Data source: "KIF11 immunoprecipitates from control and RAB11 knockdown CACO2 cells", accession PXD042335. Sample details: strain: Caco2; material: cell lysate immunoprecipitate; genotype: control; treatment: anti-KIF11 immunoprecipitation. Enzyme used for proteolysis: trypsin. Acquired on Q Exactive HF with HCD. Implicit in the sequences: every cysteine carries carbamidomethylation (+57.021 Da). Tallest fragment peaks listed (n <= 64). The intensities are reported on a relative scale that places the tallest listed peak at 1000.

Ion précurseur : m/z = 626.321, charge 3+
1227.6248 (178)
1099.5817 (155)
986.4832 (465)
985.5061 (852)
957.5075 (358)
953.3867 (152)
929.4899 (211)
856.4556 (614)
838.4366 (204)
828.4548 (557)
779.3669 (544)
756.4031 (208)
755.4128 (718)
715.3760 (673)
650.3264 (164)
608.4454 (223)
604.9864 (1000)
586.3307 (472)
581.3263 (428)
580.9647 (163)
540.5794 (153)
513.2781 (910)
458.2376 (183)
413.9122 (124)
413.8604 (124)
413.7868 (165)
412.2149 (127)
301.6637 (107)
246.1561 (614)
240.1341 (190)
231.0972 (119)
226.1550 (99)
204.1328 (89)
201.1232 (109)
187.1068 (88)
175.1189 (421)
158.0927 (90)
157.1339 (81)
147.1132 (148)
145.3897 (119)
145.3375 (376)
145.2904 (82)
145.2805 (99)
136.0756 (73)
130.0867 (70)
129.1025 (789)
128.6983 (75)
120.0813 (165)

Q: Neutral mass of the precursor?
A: The m/z less the proton mass (1.00728), all multiplied by 3, is 1875.941 Da.

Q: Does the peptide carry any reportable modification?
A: Yes, this peptide has oxidation on M12.

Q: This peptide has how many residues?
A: Residues: 15.

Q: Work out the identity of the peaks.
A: y_1-NH3 at 158.0927, y_1 at 175.1189, y_2 at 246.1561, y_4-CH4SO at 458.2376, b_4 at 513.2781, y_5-CH4SO at 586.3307, precursor-CH4SO+++ at 604.9864, y_5 at 650.3264, y_6-CH4SO at 715.3760, b_6 at 755.4128, y_6 at 779.3669, a_7 at 828.4548, b_7-H2O at 838.4366, b_7 at 856.4556, b_8 at 985.5061, b_10 at 1227.6248

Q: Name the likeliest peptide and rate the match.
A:
#1 RIQDLETELEKM[Oxidation]EAR: confident, 99%

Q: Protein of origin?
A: Hyaluronan mediated motility receptor (HMMR, O75330), residues 104 to 118.